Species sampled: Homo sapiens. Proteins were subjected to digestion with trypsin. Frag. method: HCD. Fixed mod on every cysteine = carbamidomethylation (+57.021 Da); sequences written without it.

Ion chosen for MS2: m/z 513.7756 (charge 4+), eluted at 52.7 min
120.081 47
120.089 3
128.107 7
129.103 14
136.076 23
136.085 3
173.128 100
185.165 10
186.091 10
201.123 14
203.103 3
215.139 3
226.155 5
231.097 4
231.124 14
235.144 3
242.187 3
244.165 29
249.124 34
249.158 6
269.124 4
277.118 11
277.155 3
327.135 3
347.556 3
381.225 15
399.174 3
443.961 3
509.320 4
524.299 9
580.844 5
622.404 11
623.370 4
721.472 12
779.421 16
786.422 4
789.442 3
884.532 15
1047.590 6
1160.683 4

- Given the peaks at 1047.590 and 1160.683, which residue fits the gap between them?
  A gap of 113.093 fits leucine or isoleucine (L/I), residue mass 113.084.

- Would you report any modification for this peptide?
  Modifications to report: none.

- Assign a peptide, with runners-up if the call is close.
  SIFEGGATELYYVLKHPK
Confidence: very strong

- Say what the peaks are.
  y2 +PK = 244.165, y3 +H = 381.225, y4 +K = 509.320, y5 +L = 622.404, y6 +V = 721.472, y7 +Y = 884.532, y8 +Y = 1047.590, y8(2+) = 524.299, y9 +L = 1160.683, y9(2+) = 580.844, b2 +SI = 201.123, y1-H2O = 129.103, y2-H2O = 226.155, y14-H2O(2+) = 779.421, a2 = 173.128, internal TE-CO = 203.103, internal TE = 231.097, internal LK = 242.187, internal FE-CO = 249.124, internal LY-CO = 249.158, internal FE = 277.118, internal LY = 277.155, internal YY = 327.135, imm F = 120.081, imm Y = 136.076

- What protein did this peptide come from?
  LIM domain-binding protein 1 (LDB1, Q86U70), residues 130 to 147.

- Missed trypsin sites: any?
  No cut occurred after K15, so the count is 1.

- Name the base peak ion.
  The signal at m/z 173.128 is annotated a2: the first 2 residues (SI), charge 1+, minus CO.